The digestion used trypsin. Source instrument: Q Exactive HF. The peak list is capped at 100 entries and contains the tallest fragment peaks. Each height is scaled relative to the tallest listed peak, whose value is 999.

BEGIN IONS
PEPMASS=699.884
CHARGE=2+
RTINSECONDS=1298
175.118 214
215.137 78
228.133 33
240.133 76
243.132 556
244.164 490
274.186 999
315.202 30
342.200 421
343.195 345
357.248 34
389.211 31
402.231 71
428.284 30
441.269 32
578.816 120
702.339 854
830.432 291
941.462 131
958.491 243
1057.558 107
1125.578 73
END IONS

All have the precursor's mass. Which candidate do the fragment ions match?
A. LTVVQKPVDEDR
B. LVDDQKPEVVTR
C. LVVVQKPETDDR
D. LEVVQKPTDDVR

Candidate D, LEVVQKPTDDVR. Matches (b and y ions) = 2 for A, 1 for B, 1 for C and 12 for D.

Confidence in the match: confident
Explained peaks: y(2) = 274.186 | y(6) = 702.339 | b(2) = 243.132 | b(3) = 342.200 | y(7) = 830.432 | y(8) = 958.491 | y(1) = 175.118 | y(8)-NH3 = 941.462 | y(10)^2 = 578.816 | y(9) = 1057.558 | a(2) = 215.137 | b(10) = 1125.578 | int(VQ) = 228.133 | b(4) = 441.269 | y(3) = 389.211